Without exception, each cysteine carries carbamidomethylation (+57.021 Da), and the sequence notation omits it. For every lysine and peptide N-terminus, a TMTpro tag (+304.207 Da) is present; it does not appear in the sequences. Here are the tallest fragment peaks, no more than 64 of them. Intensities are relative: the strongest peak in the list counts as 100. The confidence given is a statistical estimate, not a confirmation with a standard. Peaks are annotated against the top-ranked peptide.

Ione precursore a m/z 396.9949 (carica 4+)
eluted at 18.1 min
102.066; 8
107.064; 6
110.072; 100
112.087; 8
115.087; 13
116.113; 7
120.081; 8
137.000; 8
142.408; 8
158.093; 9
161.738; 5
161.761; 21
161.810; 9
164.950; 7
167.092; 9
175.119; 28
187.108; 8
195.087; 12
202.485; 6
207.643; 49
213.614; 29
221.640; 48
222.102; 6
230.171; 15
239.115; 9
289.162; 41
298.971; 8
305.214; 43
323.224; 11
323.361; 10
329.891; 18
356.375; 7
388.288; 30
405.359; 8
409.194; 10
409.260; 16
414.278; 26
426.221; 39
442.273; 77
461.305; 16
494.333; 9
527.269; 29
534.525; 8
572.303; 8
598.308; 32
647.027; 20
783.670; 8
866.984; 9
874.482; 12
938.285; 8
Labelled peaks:
- y1, 175.119
- y3, 289.162
- y4, 426.221
- y4^2, 213.614
- y5, 527.269
- y6, 598.308
- b1, 442.273
- b1^2, 221.640
- b3^2, 494.333
- b3^3, 329.891
- y1-NH3, 158.093
- y4-NH3, 409.194
- a1, 414.278
- int. HG-CO, 167.092
- int. HG, 195.087
- int. TH, 239.115
- immonium H, 110.072
- immonium R-NH3, 112.087
- intact tag, 305.214
Best hit: HLKATHGGR
Chance of being right: 99%
Modifications: only the fixed ones | Formula: C57[13C]14H119N19[15N]4O17 | Error: -0.0 ppm | Explained intensity: 61% | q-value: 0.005 | From protein: Adenine phosphoribosyltransferase (APRT, P07741) | Protein positions: 49-57 | Taxon: Homo sapiens

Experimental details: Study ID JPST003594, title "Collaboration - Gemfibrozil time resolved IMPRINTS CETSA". Source species: Homo sapiens. Sample details: strain: PC3; fraction: 18. Proteins were digested with trypsin. For these measurements the instrument was Q Exactive and fragmentation was done by HCD.